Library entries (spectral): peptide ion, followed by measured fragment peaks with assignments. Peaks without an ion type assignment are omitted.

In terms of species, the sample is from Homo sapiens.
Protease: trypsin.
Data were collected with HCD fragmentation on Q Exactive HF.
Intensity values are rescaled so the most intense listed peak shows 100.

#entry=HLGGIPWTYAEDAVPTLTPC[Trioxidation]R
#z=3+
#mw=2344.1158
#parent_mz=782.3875
#Ion m/z|abundance|Ion
171.114|5|internal LG
175.120|30|y1
187.145|4|internal TL-CO
201.088|4|internal AE
215.140|5|internal TL
251.153|6|b2
284.139|4|internal PW
316.118|7|internal AED
326.110|18|y2
413.243|6|internal PTLT
423.167|100|y3
478.281|28|b5
504.265|14|b9-H2O++
524.213|13|y4
548.782|6|b10++
549.287|8|b10++ 13C
619.287|5|y5-H2O
761.418|12|b7
817.386|14|y7-H2O
835.403|47|y7
844.450|13|b8-H2O
862.455|17|b8
916.439|5|y8-H2O
934.440|7|y16++
1025.526|12|b9
1096.554|8|b10
1411.692|13|b13
1510.733|7|b14
Probability: 90%